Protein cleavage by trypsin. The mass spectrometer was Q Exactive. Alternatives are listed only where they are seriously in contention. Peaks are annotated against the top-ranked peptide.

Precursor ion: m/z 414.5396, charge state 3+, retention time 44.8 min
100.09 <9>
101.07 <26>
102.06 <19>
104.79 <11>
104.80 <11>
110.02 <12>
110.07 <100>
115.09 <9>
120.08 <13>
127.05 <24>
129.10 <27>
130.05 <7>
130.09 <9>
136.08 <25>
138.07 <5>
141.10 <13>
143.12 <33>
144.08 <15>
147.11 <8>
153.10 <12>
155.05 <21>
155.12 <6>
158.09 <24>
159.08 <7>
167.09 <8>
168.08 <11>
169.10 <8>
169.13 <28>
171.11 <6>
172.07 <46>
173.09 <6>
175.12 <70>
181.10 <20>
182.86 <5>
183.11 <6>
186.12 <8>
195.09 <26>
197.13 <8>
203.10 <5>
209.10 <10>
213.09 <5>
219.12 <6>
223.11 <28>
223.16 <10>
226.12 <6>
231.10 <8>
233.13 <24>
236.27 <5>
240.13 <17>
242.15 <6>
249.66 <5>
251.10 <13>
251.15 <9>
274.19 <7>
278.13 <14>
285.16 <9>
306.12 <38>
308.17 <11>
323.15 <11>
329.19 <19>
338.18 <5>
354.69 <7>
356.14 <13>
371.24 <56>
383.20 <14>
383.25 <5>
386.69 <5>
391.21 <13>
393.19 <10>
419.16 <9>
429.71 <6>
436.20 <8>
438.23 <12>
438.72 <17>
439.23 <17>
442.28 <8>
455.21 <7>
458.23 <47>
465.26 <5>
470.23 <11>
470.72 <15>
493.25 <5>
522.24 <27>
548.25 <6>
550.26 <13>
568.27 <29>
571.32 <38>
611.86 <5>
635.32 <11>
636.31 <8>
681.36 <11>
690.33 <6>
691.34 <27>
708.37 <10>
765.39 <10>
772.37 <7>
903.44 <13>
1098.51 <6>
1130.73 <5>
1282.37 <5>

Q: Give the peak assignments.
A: 175.12 is y1, 393.19 is y3, 522.24 is y4, 635.32 is y5, 772.37 is y6, 386.69 is y6++, 172.07 is b2, 285.16 is b3, 470.23 is b5, 158.09 is y1-NH3, 329.19 is y3-CH4SO, 458.23 is y4-CH4SO, 571.32 is y5-CH4SO, 354.69 is y6-CH4SO++, 470.72 is y8-NH3++, 155.05 is b2-NH3, 903.44 is b9-NH3, 144.08 is a2, 308.17 is int(GHI), 323.15 is int(QGH), 101.07 is imm. Q, 102.06 is imm. E, 110.07 is imm. H

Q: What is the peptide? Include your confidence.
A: NGIQGHIEAM[Oxidation]R
Match confidence: 0.99
Lower-ranked matches: none

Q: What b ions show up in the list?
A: b2, b3 and b5.

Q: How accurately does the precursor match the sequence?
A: Calc. m/z 414.5400, error -1.0 ppm.

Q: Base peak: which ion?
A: The peak at m/z 110.07 is assigned to imm. H, which represents the immonium ion of histidine.